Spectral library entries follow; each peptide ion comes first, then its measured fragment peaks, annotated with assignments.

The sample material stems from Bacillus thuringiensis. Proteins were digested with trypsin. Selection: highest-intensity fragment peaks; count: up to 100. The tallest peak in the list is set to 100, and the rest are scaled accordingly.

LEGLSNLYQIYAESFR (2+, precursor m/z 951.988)
120.08   5 F immonium
136.07   4 Y immonium
175.12   5
202.08   6
215.14   12 a2
228.14   4
243.13   18 b2
243.15   4
258.14   5 internal GLS
282.14   5 b3-18
300.15   6
300.16   26 b3
300.16   5
305.16   5 y2-17
315.16   9 internal LSN
368.22   4
385.25   14 a4
387.19   4 internal EGLS
409.22   23 y3
413.24   7 b4
433.21   5
468.24   4
484.20   4
485.27   8
538.25   7
538.26   9 y4
561.28   4
569.29   5
579.28   7
579.29   5
597.29   6 b6-17
604.33   4
609.29   12
609.30   5 y5
609.31   10
609.31   7
609.32   5
614.31   9 b6
648.35   5
656.36   4
682.39   4
694.43   6
710.39   7
727.39   7 b7
732.36   4
755.34   5 y6-17
772.35   19
772.37   39 y6
772.38   14
772.41   9
872.45   7 b8-18
885.46   29 y7
885.48   9
885.48   8
885.49   9
996.47   7 y8-17
996.53   5
1001.50   6 b9-17
1013.49   23
1013.51   36 y8
1013.53   43
1013.57   10
1013.58   9
1176.52   9
1176.53   9
1176.54   35
1176.55   41
1176.57   100 y9
1176.59   48
1176.62   42
1177.64   5
1289.62   5
1289.63   6
1289.64   5
1289.65   7 y10
1289.66   10
1289.67   11
1289.68   12
1289.69   7
1289.71   6
1289.72   5
1386.65   5 y11-17
1403.69   9 y11
1403.71   23
1403.73   14
1403.74   5
1403.76   4
1403.77   7
1473.71   5 y12-17
1490.69   10
1490.71   19
1490.73   20 y12
1490.74   24
1490.75   17
1490.76   20
1490.79   19
1490.80   20
1490.81   9
1490.86   5
1680.86   4
Est. probability: 99%

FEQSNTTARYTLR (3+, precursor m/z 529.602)
101.07   6 Q immonium
102.06   7 E immonium
103.05   3
113.07   3
115.09   3
120.08   100 F immonium
126.06   3
129.07   6
158.09   3 y1-17
170.09   3
171.07   3
175.12   17 y1
185.09   3
186.09   10
198.09   3
199.07   3
202.08   4 internal SN
212.11   3
216.10   3
231.11   3
240.10   8
249.12   51 a2
250.13   3
258.10   3
265.12   3 internal YT
275.15   3
277.12   12 b2
288.20   3 y2
295.10   3
303.13   3 internal SNT
312.17   3
313.11   3
325.12   3
369.15   3
386.17   3
389.26   6 y3
390.23   4 y6^2
395.20   3
396.15   4
414.16   3
479.19   4
491.31   3
517.28   5
552.31   16 y4
552.34   3
561.29   3
591.80   6
632.33   3
638.33   5
638.81   4
646.85   9 y11-18^2
656.33   4
656.36   9
691.38   6 y5-17
691.41   6
719.41   3
720.37   17 y12^2
742.35   3
762.40   8
762.43   8 y6-17
762.46   6
819.44   6
846.46   3
863.43   5
863.49   12 y7-17
863.52   4
880.50   4 y7
921.49   4
936.48   3
964.51   7 y8-17
964.55   4
978.48   4
981.54   3
981.54   6 y8
995.51   3
1006.46   3
1034.54   3
1060.54   4
1078.58   3 y9-17
1079.56   3
1089.55   5
1095.59   7 y9
1108.57   8
1136.51   3
1148.61   3
1164.62   5 y10-18
1165.58   5 y10-17
1182.64   23 y10
1182.70   6
1249.63   3
1266.68   5
1293.67   22 y11-17
1310.69   78 y11
1310.78   5
1395.71   3
1404.69   5
1421.71   9 y12-18
1421.80   3
1439.69   8
1439.78   10
Est. probability: 99%